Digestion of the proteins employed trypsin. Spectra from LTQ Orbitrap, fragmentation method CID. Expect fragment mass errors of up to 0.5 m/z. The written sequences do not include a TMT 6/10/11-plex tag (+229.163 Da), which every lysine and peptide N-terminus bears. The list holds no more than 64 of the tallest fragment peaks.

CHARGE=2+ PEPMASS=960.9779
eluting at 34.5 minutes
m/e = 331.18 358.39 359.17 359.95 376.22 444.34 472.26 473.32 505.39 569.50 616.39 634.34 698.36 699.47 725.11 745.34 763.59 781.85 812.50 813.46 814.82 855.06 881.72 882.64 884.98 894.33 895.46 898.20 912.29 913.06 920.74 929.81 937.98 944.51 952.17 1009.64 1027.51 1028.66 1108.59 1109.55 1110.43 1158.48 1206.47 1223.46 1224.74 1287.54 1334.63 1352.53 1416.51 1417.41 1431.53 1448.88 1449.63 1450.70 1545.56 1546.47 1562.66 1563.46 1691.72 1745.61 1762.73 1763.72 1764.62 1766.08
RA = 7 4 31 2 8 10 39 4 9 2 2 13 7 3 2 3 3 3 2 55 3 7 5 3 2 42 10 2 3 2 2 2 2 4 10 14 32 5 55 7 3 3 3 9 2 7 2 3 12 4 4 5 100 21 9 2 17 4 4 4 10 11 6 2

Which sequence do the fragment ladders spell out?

Neutral precursor mass: 1919.941 Da, from m/z 960.9779 at charge 2+.

y ions read from the C-terminal end; the starting point is water plus a proton (19.018):
y1 376.22: +357.20 = K(+229.16)
y3 634.34: +258.12 = maybe E + E
y4 763.59: +129.25 = E
y5 894.33: +130.74 = M
y7 1108.59: +214.26 = a gap that may be D + V, or L/I + T (this step gives no order)
y8 1223.46: +114.87 = D
y9 1352.53: +129.07 = E
y10 1449.63: +97.10 = P
y11 1562.66: +113.03 = L/I
Remainder from the last y ion to MH+: 358.29 = E with the terminal +229.16

We read the b series from the N-terminus, starting from a proton (1.007):
b1 359.17: +358.16 = E with the terminal +229.16
b2 472.26: +113.09 = L/I
b4 698.36: +226.10 = a gap that may be E + P, or L/I + L/I (this step gives no order)
b5 813.46: +115.10 = D
b6 912.29: +98.83 = V
b7 1027.51: +115.22 = D
b8 1158.48: +130.97 = M
b9 1287.54: +129.06 = E
b10 1416.51: +128.97 = E
b11 1545.56: +129.05 = E
Taking water and the last b ion from MH+ leaves 357.38 = K(+229.16)

The match is EIPEDVDMEEEK (calculated mass 1919.944 Da). Note that the steps do not separate L from I.

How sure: confident, 99%
Identified fragments:
ion	m/z
a1	331.18
b1	359.17
y1	376.22
a2	444.34
b2	472.26
b2 13C	473.32
y2 or y6 2+	505.39
y3-H2O	616.39
y3	634.34
b4	698.36
b4 13C	699.47
y4-H2O	745.34
y4	763.59
y11 2+	781.85
b5	813.46
y5	894.33
y5 13C	895.46
b6	912.29
precursor-H2O 2+	952.17
y6 or b7-H2O	1009.64
b7	1027.51
b7 13C	1028.66
y7	1108.59
y7 13C	1109.55
b8	1158.48
y8-NH3	1206.47
y8	1223.46
b9	1287.54
y9-H2O	1334.63
y9	1352.53
b10	1416.51
b10 13C	1417.41
y10-H2O	1431.53
y10	1449.63
y10 13C	1450.70
b11	1545.56
b11 13C	1546.47
y11	1562.66